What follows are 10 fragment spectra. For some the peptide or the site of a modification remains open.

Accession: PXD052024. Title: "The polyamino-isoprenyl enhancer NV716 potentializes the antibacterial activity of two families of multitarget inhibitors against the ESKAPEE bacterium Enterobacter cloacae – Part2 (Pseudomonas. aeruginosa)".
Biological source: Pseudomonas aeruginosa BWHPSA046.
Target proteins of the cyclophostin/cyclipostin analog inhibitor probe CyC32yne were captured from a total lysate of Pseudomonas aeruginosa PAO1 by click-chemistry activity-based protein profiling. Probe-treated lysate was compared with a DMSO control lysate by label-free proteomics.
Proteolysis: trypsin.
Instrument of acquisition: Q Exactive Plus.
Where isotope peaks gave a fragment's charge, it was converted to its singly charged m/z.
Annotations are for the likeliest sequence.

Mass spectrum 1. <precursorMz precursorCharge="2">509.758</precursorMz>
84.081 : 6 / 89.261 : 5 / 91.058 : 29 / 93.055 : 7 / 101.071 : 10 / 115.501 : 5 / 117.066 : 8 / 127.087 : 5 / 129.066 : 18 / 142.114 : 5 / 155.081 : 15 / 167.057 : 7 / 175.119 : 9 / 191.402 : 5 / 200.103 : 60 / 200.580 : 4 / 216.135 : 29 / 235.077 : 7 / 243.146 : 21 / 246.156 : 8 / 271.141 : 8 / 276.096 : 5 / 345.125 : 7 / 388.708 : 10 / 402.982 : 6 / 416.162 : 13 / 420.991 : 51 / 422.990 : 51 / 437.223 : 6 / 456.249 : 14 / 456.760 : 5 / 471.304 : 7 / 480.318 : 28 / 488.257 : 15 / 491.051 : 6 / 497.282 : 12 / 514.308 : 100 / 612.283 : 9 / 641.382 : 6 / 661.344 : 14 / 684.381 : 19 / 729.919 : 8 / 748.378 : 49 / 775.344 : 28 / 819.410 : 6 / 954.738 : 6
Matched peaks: a2 = 101.071, b2 = 129.066, y1 = 175.119, b3 = 200.103, a4 = 243.146, y2 = 246.156, b4 = 271.141, y4-NH3 = 497.282, y4 = 514.308, y5 = 661.344, y6-CH4SO = 684.381, y6 = 748.378, y7 = 819.410
Rank 1: AGAASM[Oxidation]PK[Carbamyl]AR [0.90]
Molecular formula: C40H71N15O14S; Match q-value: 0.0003; Source protein: Ribonuclease R (rnr, A0A509JGU8); Organism: Pseudomonas aeruginosa; Residues the ladder does not order: A1-G2, P7-K8

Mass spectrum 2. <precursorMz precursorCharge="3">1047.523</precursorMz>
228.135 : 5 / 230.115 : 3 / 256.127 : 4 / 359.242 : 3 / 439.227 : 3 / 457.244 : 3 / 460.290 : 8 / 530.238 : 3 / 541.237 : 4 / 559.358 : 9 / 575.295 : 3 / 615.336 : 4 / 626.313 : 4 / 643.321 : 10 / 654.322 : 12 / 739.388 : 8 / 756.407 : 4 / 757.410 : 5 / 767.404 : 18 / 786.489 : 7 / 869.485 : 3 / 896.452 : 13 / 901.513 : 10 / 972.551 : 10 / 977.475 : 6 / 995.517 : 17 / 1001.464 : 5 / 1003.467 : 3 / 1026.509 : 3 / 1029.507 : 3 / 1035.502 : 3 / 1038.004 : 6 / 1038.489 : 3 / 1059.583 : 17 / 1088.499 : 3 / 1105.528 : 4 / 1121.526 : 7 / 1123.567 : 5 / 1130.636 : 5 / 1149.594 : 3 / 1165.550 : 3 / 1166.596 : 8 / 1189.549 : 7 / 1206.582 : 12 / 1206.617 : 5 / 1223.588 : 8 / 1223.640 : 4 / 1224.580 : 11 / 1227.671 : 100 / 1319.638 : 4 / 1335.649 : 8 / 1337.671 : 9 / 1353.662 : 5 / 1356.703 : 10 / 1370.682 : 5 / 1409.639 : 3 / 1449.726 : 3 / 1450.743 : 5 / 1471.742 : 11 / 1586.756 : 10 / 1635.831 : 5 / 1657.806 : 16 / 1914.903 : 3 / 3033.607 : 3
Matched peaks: int NI = 228.135, int ASA = 230.115, int PAS = 256.127, y3 = 359.242, int EVK[Carbamyl]G = 457.244, y4 = 460.290, b6 = 541.237, y5 = 559.358, b11-NH3(2+) = 575.295, b7 = 654.322, b8 = 767.404, y7 = 786.489, b9 = 896.452, y8 = 901.513, y9 = 972.551, b10 = 995.517, y10 = 1059.583, b11-NH3 = 1149.594, b12-NH3 = 1206.617, b12 = 1223.640, y12 = 1227.671, b13-NH3 = 1353.662, y13 = 1356.703, b13 = 1370.682, y14 = 1471.742, y15 = 1586.756, y16 = 1657.806
Rank 1: SGSHTALIEVK[Carbamyl]GM[Oxidation]IADDEPASADNIVTALR [0.90]
Molecular formula: C131H218N38O49S; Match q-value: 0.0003; Source protein: Peptidase (sppA, A0A073A4X2); Organism: Pseudomonas aeruginosa; Residues the ladder does not order: S1-A6, K11-G12, P19-A20, N24-I25, A28-R30

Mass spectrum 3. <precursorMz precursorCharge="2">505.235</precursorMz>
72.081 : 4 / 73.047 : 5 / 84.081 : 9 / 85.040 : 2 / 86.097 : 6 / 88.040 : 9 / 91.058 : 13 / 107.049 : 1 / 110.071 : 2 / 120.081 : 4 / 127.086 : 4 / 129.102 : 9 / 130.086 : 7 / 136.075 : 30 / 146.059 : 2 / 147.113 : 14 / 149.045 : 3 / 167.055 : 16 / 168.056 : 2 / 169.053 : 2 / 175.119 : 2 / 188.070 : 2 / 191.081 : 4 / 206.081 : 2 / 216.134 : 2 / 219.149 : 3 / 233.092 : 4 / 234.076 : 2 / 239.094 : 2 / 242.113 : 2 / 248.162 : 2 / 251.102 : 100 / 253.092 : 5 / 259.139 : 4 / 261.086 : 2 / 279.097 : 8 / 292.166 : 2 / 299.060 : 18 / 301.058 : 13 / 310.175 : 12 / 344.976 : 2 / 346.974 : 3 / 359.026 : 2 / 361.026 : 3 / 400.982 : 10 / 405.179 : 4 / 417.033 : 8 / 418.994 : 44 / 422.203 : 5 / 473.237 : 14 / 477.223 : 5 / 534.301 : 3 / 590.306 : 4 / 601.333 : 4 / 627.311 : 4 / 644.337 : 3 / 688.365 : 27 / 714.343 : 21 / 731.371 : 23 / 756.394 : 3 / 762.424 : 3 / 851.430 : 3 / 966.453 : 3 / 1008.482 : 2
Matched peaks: immonium K-NH3 = 84.081, a1 = 88.040, y1-H2O = 129.102, y1-NH3 = 130.086, immonium Y = 136.075, y1 = 147.113, a2 = 251.102, int SK[Carbamyl] = 259.139, b2-H2O = 261.086, b2 = 279.097, y2-H2O = 292.166, y2 = 310.175, int YSK[Carbamyl] = 422.203, y3 = 473.237, y4-NH3 = 627.311, y4 = 644.337, y5-NH3 = 714.343, y5 = 731.371
Rank 1: DYSK[Carbamyl]YYK [0.90]
Molecular formula: C47H64N10O15; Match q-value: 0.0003; Source protein: Keratin, type I cytoskeletal 10 (KRT10, P13645); Organism: Homo sapiens; Residues the ladder does not order: D1-Y2

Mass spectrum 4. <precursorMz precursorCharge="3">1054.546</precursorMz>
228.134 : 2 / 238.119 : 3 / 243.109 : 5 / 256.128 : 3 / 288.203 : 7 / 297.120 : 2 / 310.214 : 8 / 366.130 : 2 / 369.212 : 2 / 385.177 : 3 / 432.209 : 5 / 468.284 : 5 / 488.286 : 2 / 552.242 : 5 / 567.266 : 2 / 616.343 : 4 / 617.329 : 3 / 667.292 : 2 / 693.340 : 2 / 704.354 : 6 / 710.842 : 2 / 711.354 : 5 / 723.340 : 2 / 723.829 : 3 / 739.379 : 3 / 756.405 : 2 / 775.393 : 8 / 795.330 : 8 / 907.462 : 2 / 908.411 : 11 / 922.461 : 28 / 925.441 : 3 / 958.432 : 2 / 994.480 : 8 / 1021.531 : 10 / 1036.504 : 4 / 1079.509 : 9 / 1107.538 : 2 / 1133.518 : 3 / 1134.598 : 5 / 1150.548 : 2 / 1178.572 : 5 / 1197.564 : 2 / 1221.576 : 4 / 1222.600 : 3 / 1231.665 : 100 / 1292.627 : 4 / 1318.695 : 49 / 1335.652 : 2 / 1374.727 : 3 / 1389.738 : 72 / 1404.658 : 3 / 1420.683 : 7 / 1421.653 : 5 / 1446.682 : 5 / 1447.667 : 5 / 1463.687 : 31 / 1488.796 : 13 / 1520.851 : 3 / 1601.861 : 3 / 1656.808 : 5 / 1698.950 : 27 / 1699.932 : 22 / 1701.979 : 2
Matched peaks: int LN = 228.134, int ASP-H2O = 238.119, int NQ = 243.109, int ASP = 256.128, y2 = 288.203, int PLV = 310.214, int ASPL = 369.212, int PLVAS = 468.284, y4 = 488.286, b5 = 552.242, b10-NH3(2+) = 567.266, y11(2+) = 616.343, y5 = 617.329, y6 = 704.354, b13-H2O(2+) = 723.340, b13-NH3(2+) = 723.829, y7 = 775.393, b7 = 795.330, b8 = 908.411, y8 = 922.461, y9 = 1021.531, b9 = 1079.509, b10-NH3 = 1133.518, y10 = 1134.598, b10 = 1150.548, b11 = 1221.576, y11 = 1231.665, y12 = 1318.695, b12 = 1335.652, y13 = 1389.738, b13-NH3 = 1446.682, b13 = 1463.687, y14 = 1488.796, y15 = 1601.861, b15-NH3 = 1656.808, y16 = 1698.950
Rank 1: GDHELNEIK[Carbamyl]AANQPLVASPLVFASEAEIR [0.90]
Molecular formula: C138H221N39O46; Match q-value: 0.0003; Source protein: Proline--tRNA ligase (proS, Q9I502); Organism: Pseudomonas aeruginosa; Residues the ladder does not order: G1-L5, N6-E7, A26-E27, I28-R29

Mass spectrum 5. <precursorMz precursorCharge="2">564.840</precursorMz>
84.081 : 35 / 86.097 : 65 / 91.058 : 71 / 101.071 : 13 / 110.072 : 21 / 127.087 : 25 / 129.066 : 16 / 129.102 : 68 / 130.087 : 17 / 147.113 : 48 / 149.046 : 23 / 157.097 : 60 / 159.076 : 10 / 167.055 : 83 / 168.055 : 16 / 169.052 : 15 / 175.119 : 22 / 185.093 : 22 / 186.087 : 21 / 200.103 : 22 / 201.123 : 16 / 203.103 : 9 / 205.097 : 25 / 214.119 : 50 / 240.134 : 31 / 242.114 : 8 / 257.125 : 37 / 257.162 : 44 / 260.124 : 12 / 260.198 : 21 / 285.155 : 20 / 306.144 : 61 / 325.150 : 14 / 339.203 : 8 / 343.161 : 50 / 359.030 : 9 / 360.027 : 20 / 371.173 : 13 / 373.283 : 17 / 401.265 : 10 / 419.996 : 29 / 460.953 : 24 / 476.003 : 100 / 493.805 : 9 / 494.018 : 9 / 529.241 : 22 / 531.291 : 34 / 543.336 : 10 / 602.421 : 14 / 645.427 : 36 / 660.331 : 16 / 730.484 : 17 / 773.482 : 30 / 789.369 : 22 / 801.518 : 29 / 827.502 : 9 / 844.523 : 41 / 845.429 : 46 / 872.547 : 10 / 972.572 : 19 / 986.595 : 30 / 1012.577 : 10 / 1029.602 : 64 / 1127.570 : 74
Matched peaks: immonium K-NH3 = 84.081, immonium L/I = 86.097, immonium Q = 101.071, a2 = 129.102, y1-NH3 = 130.087, y1 = 147.113, b2 = 157.097, int GGA = 186.087, int GAA = 200.103, b3 = 214.119, int GGAA = 257.125, a4 = 257.162, y2 = 260.198, b4 = 285.155, y3 = 373.283, y5 = 645.427, y6 = 773.482, y7-NH3 = 827.502, y7 = 844.523, y9 = 972.572, y10-NH3 = 1012.577, y10 = 1029.602
Rank 1: VGGAAQTK[Carbamyl]IIK [0.90]
Molecular formula: C49H89N15O15; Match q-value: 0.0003; Source protein: ATP synthase subunit alpha (atpA, Q9HT18); Organism: Pseudomonas aeruginosa; Residues the ladder does not order: T7-K8

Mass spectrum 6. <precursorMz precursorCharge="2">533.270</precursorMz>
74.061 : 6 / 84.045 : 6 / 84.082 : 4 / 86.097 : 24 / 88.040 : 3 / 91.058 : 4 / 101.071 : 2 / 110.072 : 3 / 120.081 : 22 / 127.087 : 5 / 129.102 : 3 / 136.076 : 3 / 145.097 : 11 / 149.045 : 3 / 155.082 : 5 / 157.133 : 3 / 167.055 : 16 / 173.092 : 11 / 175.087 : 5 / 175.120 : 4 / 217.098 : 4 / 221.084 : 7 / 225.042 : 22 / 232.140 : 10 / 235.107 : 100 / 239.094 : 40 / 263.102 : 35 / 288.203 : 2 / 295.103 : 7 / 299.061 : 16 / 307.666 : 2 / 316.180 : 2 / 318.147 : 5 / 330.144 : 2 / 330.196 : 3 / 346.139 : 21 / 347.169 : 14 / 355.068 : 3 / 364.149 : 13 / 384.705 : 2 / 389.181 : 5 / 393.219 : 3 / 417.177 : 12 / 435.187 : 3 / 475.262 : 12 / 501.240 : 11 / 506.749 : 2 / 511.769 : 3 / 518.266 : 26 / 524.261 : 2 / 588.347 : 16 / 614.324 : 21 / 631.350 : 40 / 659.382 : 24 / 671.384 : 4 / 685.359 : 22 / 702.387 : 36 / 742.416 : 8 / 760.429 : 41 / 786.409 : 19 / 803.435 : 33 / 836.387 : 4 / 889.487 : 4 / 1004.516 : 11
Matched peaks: immonium T = 74.061, immonium L/I = 86.097, a1 = 88.040, immonium F = 120.081, int TA-CO = 145.097, int TA-H2O = 155.082, int TA = 173.092, y2 = 232.140, a2 = 235.107, b2 = 263.102, y5-NH3(2+) = 307.666, y5(2+) = 316.180, b3-H2O = 346.139, y3 = 347.169, b3 = 364.149, y7-H2O(2+) = 393.219, b4-H2O = 417.177, b4 = 435.187, y4-NH3 = 501.240, y4 = 518.266, prec-H2O(2+) = 524.261, y5-NH3 = 614.324, y5 = 631.350, y6-NH3 = 685.359, y6 = 702.387, y7-NH3 = 786.409, y7 = 803.435
Rank 1: DFTALK[Carbamyl]DRG [0.90]
Molecular formula: C45H72N14O16; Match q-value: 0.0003; Source protein: Citrate synthase (gltA, P14165); Organism: Pseudomonas aeruginosa; Residues the ladder does not order: D1-F2, R8-G9

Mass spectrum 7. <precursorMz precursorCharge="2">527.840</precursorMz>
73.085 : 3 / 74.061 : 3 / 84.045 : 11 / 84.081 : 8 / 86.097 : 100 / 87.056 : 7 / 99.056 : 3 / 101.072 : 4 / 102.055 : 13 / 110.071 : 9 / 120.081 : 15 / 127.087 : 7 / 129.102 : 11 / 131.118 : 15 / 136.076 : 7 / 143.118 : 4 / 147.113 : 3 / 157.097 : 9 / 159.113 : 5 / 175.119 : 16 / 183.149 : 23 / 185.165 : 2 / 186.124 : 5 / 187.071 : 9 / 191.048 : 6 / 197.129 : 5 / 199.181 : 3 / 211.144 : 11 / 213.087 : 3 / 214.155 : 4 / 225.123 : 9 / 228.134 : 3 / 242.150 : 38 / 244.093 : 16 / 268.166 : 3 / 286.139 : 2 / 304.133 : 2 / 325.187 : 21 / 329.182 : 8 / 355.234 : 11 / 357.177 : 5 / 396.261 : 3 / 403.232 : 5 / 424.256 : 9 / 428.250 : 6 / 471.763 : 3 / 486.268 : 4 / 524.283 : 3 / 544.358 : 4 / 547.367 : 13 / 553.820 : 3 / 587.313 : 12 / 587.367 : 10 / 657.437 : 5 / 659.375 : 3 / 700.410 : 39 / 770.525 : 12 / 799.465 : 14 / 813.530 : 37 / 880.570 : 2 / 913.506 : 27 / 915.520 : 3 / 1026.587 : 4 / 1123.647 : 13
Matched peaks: immonium Q-NH3 = 84.045, immonium L/I = 86.097, immonium Q = 101.072, y1 = 175.119, a2 = 214.155, b2-NH3 = 225.123, b2 = 242.150, b3 = 355.234, y5 = 587.367, y7 = 813.530, b8 = 880.570
Rank 1: LQLLGAK[Carbamyl]IR [0.85]
Molecular formula: C47H87N15O12; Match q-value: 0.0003; Source protein: UDP-N-acetylglucosamine 1-carboxyvinyltransferase (murA, Q9HVW7); Organism: Pseudomonas aeruginosa; Residues the ladder does not order: L1-Q2, G5-I8

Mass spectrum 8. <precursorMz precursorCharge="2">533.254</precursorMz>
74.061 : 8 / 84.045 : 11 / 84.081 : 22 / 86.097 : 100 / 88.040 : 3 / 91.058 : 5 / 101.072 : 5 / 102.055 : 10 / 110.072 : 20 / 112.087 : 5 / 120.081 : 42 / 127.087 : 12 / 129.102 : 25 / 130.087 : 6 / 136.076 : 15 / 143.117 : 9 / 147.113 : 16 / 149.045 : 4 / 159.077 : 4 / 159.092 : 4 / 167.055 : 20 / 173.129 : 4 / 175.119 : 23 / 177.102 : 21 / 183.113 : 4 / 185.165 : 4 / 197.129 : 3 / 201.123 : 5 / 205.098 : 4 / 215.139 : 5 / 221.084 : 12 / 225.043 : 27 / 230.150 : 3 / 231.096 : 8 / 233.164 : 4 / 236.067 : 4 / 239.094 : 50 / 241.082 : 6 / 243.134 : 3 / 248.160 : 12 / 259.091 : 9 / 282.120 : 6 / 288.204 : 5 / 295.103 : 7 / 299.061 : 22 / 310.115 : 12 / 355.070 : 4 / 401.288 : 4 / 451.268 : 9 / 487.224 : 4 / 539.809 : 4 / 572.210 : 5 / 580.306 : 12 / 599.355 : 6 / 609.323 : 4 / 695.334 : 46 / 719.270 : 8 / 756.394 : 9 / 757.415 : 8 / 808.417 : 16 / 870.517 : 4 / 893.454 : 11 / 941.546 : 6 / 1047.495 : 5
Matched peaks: immonium T = 74.061, immonium K-NH3 = 84.081, immonium D = 88.040, immonium H = 110.072, immonium F = 120.081, y1-H2O = 129.102, y1-NH3 = 130.087, y1 = 147.113, y2-H2O = 230.150, y2 = 248.160, a2 = 282.120, b2 = 310.115, b4 = 572.210, y5 = 609.323, b5 = 719.270, y6 = 756.394, y7 = 893.454
Rank 1: [Carbamidomethyl]-DHFDFVTK [0.35]; D[Carbamidomethyl]HFDFVTK [0.30]; DH[Carbamidomethyl]FDFVTK [0.05]
The peaks do not settle the modification site.

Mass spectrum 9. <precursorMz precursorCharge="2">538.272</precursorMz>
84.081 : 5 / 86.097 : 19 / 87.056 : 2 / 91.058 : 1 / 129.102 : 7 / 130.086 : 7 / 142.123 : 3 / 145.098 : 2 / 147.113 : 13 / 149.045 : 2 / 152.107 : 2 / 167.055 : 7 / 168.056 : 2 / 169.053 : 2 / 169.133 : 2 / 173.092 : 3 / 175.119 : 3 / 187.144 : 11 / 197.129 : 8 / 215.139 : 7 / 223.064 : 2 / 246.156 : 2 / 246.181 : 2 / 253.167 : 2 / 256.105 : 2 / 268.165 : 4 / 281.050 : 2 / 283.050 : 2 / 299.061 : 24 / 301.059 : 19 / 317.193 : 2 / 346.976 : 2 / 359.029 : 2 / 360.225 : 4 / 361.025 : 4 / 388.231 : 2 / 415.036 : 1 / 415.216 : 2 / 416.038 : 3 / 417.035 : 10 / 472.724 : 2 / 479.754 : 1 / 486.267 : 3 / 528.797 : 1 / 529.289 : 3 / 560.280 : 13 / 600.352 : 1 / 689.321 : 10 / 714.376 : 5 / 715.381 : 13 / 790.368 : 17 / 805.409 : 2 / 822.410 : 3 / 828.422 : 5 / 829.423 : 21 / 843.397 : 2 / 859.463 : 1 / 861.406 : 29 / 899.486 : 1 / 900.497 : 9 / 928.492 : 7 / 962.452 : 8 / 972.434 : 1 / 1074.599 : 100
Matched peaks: immonium L/I = 86.097, y1 = 175.119, a2 = 187.144, b2-H2O = 197.129, b2 = 215.139, y2 = 246.156, b3-H2O = 268.165, y3 = 317.193, y4 = 388.231, y9-H2O(2+) = 472.724, y5 = 560.280, y6 = 689.321, y7 = 790.368, y8-H2O = 843.397, y8 = 861.406, y9 = 962.452
Rank 1: LTATED[Carbamidomethyl]AAAR [0.75]

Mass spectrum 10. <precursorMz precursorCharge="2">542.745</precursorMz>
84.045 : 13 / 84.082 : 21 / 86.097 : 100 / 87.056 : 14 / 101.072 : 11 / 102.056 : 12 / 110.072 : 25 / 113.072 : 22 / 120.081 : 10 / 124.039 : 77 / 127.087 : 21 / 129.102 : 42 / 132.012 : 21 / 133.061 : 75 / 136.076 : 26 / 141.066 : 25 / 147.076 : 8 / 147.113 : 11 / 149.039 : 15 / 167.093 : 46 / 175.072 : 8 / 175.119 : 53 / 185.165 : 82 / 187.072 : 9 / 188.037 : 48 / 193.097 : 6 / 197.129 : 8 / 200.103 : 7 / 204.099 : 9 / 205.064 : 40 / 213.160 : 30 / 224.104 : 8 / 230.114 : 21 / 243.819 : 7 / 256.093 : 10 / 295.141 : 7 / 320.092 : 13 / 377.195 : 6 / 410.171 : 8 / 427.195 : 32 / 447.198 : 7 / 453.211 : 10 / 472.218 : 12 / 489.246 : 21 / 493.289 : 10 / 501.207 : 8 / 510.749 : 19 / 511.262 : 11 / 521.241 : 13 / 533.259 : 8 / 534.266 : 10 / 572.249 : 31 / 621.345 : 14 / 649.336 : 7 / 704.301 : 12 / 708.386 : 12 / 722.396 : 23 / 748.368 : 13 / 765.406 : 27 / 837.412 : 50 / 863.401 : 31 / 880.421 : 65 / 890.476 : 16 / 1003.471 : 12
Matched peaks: immonium Q-NH3 = 84.045, immonium Q = 101.072, immonium F = 120.081, b2-CH4SO = 141.066, y1 = 175.119, b2 = 205.064, b3-CH4SO = 256.093, b3 = 320.092, y3 = 493.289, prec-CH4SO(2+) = 510.749, y4 = 621.345, y5 = 708.386, y6-NH3 = 748.368, y6 = 765.406, y7-NH3 = 863.401, y7 = 880.421
Rank 1: GM[Oxidation]DGSQFK[Carbamyl]R [0.90]
Molecular formula: C43H69N15O16S; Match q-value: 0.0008; Residues the ladder does not order: G1-M2, F7-K8